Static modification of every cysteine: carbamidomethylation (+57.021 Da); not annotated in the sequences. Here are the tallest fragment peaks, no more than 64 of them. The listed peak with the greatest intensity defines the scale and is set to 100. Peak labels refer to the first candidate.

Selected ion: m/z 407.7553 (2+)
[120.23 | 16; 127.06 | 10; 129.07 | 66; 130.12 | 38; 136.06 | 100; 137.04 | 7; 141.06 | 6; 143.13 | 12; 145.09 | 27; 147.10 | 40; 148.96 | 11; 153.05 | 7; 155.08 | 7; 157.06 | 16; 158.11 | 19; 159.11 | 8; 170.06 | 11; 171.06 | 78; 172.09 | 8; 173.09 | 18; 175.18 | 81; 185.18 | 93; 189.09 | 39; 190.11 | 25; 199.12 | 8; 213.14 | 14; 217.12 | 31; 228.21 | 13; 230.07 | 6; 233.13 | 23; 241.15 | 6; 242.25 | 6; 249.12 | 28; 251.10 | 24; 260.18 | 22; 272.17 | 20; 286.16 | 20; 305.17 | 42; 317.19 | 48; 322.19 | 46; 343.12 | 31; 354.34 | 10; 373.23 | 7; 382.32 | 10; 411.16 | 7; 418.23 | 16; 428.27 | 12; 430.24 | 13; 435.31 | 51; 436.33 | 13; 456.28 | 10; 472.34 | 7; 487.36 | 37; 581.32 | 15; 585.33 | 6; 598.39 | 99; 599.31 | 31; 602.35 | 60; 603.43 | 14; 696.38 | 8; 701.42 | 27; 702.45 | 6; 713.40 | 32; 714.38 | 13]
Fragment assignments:
129.07  y1-H2O
147.10  y1
185.18  a2
213.14  b2
242.25  y2-H2O
260.18  y2
317.19  y3
430.24  y4
487.36  y5
585.33  y6-NH3
602.35  y6
603.43  y6 iso1
701.42  y7
702.45  y7 iso1
Interpretation: LVDGLGLK (secure)
Formula: C37H67N9O11 | Calculated monoisotopic mass: 813.4960 Da | Precursor error: +0.1 ppm | Backbone bonds with an ion: 7 of 7 | Protein: Phosphate acetyltransferase (pta, I7FWZ7) | Organism: Mycolicibacterium smegmatis | Observed mass: 813.496 Da

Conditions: Species: Mycolicibacterium smegmatis. Sample conditions: material: whole cells; medium: Middlebrook 7H9; time: mid-exponential phase (OD600 0.8); genotype: nagA deletion mutant. Peptides were generated by digestion with trypsin. MS used: Orbitrap Fusion. Fragment m/z values are accurate only to about 0.5.